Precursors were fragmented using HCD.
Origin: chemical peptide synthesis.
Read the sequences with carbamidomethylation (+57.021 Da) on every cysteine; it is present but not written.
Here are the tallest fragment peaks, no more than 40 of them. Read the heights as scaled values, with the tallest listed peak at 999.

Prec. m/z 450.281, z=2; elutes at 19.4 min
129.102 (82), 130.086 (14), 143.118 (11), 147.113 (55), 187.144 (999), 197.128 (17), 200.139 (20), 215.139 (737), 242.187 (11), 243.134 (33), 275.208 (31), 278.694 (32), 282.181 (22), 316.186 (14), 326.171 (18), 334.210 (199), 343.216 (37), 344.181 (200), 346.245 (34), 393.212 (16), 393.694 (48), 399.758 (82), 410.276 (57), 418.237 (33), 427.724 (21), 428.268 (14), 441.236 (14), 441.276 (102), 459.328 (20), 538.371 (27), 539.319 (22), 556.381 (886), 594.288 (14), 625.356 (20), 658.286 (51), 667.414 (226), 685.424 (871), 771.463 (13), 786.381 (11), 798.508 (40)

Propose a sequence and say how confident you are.
TLEPLAKK (99%)

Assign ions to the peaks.
y1-H2O 129.102, y1-NH3 130.086, y1 147.113, a2 187.144, b2-H2O 197.128, internal AK 200.139, b2 215.139, internal LE 243.134, y2 275.208, y5++ 278.694, internal PLA 282.181, a3 316.186, b3-H2O 326.171, y6-H2O++ 334.210, y6++ 343.216, b3 344.181, y3 346.245, y7++ 399.758, internal PLAK 410.276, b4 441.236, p-H2O++ 441.276, y4 459.328, y5 556.381, b6 625.356, y6-H2O 667.414, y6 685.424, y7 798.508

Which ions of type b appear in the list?
b2, b3, b4 and b6.